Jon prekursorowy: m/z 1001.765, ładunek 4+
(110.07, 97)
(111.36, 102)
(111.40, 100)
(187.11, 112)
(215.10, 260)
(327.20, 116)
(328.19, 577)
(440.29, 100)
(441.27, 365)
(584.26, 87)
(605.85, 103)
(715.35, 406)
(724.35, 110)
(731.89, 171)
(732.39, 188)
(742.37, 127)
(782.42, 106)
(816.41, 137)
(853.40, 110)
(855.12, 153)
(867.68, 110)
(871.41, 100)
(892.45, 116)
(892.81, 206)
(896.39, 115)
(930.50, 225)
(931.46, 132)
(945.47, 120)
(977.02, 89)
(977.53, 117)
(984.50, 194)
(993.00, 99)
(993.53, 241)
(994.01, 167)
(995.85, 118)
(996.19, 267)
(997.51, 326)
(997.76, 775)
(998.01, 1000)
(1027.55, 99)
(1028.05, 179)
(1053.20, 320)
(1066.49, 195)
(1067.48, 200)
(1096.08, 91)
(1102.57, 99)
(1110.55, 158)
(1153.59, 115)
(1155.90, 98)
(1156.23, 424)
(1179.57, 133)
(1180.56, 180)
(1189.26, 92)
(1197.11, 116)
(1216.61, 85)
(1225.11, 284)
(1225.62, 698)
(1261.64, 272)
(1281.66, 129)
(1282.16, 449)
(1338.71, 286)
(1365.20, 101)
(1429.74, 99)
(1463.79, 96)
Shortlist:
1) QVVLVHGDPDAVEWMHHTLSAKMPDSTIVVPEPGRR	0.60
Annotation:
110.07	imm H
327.20	b3
440.29	b4
605.85	y11 2+
977.02	y18 2+
997.51	precursor-NH3 4+
997.76	precursor-NH3 4+ 13C
998.01	precursor-NH3 4+ 13C2
1027.55	y19 2+
1028.05	y19 2+ 13C
1096.08	y20 2+
1155.90	y31 3+

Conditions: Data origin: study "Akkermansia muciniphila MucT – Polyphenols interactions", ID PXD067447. organism=Akkermansia muciniphila ATCC BAA-835. Sample details: strain: MucT (ATCC BAA-835); material: cells; medium: basal medium; treatment: vehicle control; time: 12 h. The peptides come from proteins digested with trypsin. Fragmentation: HCD; instrument: Orbitrap Exploris 480.